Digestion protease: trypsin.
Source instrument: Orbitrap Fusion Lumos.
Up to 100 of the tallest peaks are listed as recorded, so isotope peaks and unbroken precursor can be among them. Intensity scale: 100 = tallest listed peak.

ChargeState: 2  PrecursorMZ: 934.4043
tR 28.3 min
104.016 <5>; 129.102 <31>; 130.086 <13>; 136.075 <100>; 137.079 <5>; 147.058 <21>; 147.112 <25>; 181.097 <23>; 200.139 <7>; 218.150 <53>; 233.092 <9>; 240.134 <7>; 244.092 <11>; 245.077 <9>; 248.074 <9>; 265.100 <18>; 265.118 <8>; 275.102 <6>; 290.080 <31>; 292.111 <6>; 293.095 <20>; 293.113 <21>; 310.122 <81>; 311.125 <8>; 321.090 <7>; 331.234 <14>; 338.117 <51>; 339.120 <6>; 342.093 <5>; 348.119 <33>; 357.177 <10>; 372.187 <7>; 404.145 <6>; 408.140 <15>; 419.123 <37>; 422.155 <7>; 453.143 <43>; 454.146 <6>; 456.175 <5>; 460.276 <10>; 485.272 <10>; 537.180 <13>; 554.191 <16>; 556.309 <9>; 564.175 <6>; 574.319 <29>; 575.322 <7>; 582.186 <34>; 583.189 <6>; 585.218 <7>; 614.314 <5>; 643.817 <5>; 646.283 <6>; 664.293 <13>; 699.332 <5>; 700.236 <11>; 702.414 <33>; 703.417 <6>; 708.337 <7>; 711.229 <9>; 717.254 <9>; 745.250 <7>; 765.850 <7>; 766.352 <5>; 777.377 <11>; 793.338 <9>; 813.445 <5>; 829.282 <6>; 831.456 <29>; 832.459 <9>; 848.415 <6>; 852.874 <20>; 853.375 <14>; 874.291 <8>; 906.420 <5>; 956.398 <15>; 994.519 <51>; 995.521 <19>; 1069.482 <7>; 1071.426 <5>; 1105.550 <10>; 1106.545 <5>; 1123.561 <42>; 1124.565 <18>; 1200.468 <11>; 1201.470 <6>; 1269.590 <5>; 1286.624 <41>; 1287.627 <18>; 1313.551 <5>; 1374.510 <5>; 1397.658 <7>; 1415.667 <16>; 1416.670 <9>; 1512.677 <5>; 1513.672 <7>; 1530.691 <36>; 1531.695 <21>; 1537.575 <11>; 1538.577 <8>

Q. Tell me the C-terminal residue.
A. K, lysine.

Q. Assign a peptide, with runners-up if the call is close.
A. YC(+71.04)DEYEYEKNEIAK
Match probability: 90%

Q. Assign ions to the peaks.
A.
136.08: immonium Y
310.12: a2
218.15: y2
994.52: y8
338.12: b2
453.14: b3
1123.56: y9
1286.62: y10
419.12: int. C(+71.04)DE
1530.69: y12
582.19: b4
702.41: y6
129.10: y1-H2O
290.08: int. C(+71.04)D
574.32: y5
831.46: y7
147.11: y1
293.11: int. EY
1531.70: y12+i
852.87: y13^2
995.52: y8+i
1287.63: y10+i
1124.57: y9+i
1415.67: y11
554.19: a4
408.14: int. DEY
853.38: y13^2+i
331.23: y3
130.09: y1-NH3
537.18: int. DEYE
1537.58: b11
244.09: int. NE
1105.55: y9-H2O
485.27: int. KNEI
460.28: y4
357.18: int. NEI
245.08: int. DE
717.25: a5
556.31: y5-H2O
832.46: y7+i
1416.67: y11+i
1538.58: b11+i
874.29: b6
265.12: int. EY-CO
311.13: a2+i
200.14: y2-H2O
708.34: y11^2
745.25: b5
422.16: int. EYE
372.19: int. EKN
1513.67: y12-NH3
1397.66: y11-H2O
575.32: y5+i
765.85: y12^2
585.22: int. EYEY
703.42: y6+i
404.15: int. EYE-H2O
339.12: b2+i
564.18: b4-H2O
583.19: b4+i
454.15: b3+i
275.10: int. EY-H2O
456.18: int. YEY
766.35: y12^2+i
137.08: immonium Y+i
1512.68: y12-H2O
643.82: y10^2
699.33: y11-H2O^2
1106.55: y9-H2O+i
813.45: y7-H2O
1269.59: y10-NH3